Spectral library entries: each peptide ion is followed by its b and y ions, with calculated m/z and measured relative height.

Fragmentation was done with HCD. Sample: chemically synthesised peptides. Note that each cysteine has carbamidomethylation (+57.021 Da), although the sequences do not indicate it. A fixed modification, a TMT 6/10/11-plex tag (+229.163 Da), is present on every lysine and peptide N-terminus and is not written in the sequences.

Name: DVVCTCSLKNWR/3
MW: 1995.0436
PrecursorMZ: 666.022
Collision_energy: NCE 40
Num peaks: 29
175.119 57 y1
345.197 100 b1
361.198 15 y2
416.753 4 y4^2
444.266 80 b2
473.295 5 y5^2
475.241 13 y3
516.811 7 y6^2
543.334 75 b3
596.827 5 y7^2
647.350 5 y8^2
703.365 29 b4
727.366 24 y9^2
761.412 16 b9^2
776.900 28 y10^2
804.412 22 b5
818.434 18 b10^2
826.434 29 y11^2
832.499 9 y4
911.473 18 b11^2
945.583 8 y5
964.443 11 b6
1032.615 13 y6
1051.475 16 b7
1164.559 10 b8
1192.646 15 y7
1293.693 18 y8
1453.724 24 y9
1552.793 6 y10

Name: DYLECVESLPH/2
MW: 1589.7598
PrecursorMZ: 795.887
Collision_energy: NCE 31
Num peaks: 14
156.077 21 y1
253.130 100 y2
345.197 4 b1
366.214 3 y3
453.246 3 y4
508.260 3 b2
582.288 1 y5
621.345 6 b3
750.387 10 b4
910.418 11 b5
1009.486 8 b6
1138.529 10 b7
1225.561 20 b8
1338.645 11 b9

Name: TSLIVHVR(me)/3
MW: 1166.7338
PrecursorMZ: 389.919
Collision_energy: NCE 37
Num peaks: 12
189.135 37 y1
213.135 30 y3^2
262.669 3 y4^2
288.203 29 y2
331.218 17 b1
418.250 100 b2
425.262 48 y3
524.330 34 y4
531.334 86 b3
637.414 6 y5
644.418 18 b4
743.486 2 b5

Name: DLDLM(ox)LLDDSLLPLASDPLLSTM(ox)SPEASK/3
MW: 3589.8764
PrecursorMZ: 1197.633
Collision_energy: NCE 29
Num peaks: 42
345.197 3 b1
376.276 23 y1
380.724 3 y5^2
424.240 2 y6^2
458.281 4 b2
463.308 25 y2
534.345 17 y3
548.281 1 y8^2
573.308 16 b3
591.797 2 y9^2
648.339 5 y10^2
663.387 3 y4
686.392 16 b4
704.881 1 y11^2
753.408 38 y12^2
760.440 79 y5
810.921 2 y13^2
833.428 45 b5
847.472 56 y6
889.956 2 y15^2
946.512 46 b6
994.508 22 y7
995.024 30 y17^2
1051.566 5 y18^2
1059.596 29 b7
1095.555 30 y8
1174.623 18 b8
1182.587 74 y9
1289.650 19 b9
1295.671 20 y10
1376.682 20 b10
1408.755 7 y11
1489.766 40 b11
1505.808 49 y12
1602.850 100 b12
1620.835 8 y13
1707.867 15 y14
1778.904 5 y15
1812.987 5 b14
1884.024 3 b15
1971.056 4 b16
1989.041 16 y17

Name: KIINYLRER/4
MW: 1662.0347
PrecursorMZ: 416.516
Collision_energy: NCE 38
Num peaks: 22
175.119 58 y1
230.635 1 y3^2
287.177 4 y4^2
294.218 37 b1^2
304.162 23 y2
350.760 79 b2^2
368.709 5 y5^2
407.302 55 b3^2
425.730 9 y6^2
453.967 6 b7^3
464.323 100 b4^2
482.272 14 y7^2
538.814 14 y8^2
545.855 14 b5^2
573.347 3 y4
587.428 2 b1
602.397 5 b6^2
736.410 3 y5
850.453 5 y6
927.639 1 b4
963.537 2 y7
1076.621 1 y8

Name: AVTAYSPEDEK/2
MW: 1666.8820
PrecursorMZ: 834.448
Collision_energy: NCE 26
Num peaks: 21
301.207 48 b1
376.276 33 y1
400.276 70 b2
423.724 1 y5^2
467.240 1 y6^2
501.323 41 b3
505.318 100 y2
572.361 54 b4
620.345 19 y3
735.424 56 b5
749.388 2 y4
822.456 57 b6
846.441 69 y5
933.473 51 y6
1048.551 8 b8
1096.536 33 y7
1163.578 43 b9
1167.573 21 y8
1268.621 36 y9
1292.621 9 b10
1367.689 16 y10